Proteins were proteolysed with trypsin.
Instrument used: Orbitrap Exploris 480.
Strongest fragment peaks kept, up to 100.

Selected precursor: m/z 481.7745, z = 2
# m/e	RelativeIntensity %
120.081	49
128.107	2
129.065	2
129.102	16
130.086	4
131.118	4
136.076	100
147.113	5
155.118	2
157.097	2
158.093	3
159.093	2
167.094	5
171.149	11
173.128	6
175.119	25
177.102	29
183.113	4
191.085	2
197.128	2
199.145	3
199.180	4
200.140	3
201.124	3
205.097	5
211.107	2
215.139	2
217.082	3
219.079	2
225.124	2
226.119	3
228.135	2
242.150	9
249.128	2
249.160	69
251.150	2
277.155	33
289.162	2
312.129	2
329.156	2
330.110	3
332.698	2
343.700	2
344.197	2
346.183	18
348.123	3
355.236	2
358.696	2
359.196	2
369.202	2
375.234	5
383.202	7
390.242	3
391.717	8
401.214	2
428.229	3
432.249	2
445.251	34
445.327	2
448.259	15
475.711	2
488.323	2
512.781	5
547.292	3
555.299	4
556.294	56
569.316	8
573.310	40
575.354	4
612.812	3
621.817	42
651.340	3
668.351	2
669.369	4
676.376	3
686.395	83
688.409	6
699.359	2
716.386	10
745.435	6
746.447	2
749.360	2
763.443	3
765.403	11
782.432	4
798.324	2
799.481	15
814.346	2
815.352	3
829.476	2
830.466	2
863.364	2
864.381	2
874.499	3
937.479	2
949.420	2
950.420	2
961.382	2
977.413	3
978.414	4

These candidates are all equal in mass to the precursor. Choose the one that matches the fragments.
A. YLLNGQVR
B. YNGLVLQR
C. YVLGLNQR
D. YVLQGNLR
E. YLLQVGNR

Best fit: E
b and y ions matched to peaks: 7 for A, 3 for B, 2 for C, 2 for D and 10 for E.

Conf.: 0.99
Ion assignments: 175.12 y1, 289.16 y2, 346.18 y3, 445.25 y4, 573.31 y5, 686.40 y6, 343.70 y6^2, 799.48 y7, 277.16 b2, 390.24 b3, 158.09 y1-NH3, 329.16 y3-NH3, 428.23 y4-NH3, 669.37 y6-NH3, 249.16 a2, 129.10 internal-VG-CO, 157.10 internal-VG, 200.14 internal-QV-CO, 228.14 internal-QV, 242.15 internal-LQ, 355.24 internal-LLQ, 136.08 Imm-Y